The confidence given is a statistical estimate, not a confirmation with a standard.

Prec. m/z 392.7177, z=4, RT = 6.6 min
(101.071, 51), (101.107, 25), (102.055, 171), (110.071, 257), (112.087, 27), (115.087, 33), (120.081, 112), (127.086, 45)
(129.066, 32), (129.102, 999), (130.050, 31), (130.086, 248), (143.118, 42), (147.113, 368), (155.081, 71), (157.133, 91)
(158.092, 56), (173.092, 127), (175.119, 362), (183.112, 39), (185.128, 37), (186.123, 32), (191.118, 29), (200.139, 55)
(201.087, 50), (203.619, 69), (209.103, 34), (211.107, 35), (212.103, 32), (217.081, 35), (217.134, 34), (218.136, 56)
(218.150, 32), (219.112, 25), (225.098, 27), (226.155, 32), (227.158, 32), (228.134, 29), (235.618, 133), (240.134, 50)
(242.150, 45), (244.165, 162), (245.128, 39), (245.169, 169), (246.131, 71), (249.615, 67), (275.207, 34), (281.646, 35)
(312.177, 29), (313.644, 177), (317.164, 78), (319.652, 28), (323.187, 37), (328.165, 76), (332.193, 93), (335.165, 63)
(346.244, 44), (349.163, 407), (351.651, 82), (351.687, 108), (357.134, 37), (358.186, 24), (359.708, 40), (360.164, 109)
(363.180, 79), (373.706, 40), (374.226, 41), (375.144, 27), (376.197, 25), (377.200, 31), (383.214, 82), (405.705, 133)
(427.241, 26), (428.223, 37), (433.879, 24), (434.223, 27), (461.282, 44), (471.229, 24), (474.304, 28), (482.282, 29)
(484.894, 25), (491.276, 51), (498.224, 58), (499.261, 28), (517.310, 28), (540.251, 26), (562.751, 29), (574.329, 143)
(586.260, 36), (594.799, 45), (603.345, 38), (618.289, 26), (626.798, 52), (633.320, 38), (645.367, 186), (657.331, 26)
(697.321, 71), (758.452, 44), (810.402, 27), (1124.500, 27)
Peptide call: RM[Oxidation]GHAGAIIAGGKGGAK
Reliability: 99%
Elemental formula: C65H114N24O19S
Monoisotopic mass: 1566.8413 Da
Intensity explained: 46%
Fragment annotation: imm. K 101.107, imm. H 110.071, imm. R-NH3 112.087, y1-H2O 129.102, y1-NH3 130.086, y1 147.113, y2-H2O 200.139, y2 218.150, internal GAI 242.150, b4 2+ 249.615, b6 2+ 313.644, y8 2+ 323.187, y4 332.193, b7 2+ 349.163, b8 2+ 405.705, b4-CH4SO 434.223, b4 498.224, y6 517.310, y7 574.329, b7-CH4SO 633.320, y8 645.367, b7 697.321, y9 758.452, b8 810.402

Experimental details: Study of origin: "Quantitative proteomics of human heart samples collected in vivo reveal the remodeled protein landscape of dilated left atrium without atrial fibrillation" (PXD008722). The sample is from Homo sapiens. Protein digestion was performed with trypsin. Spectra were recorded on Q Exactive using HCD fragmentation.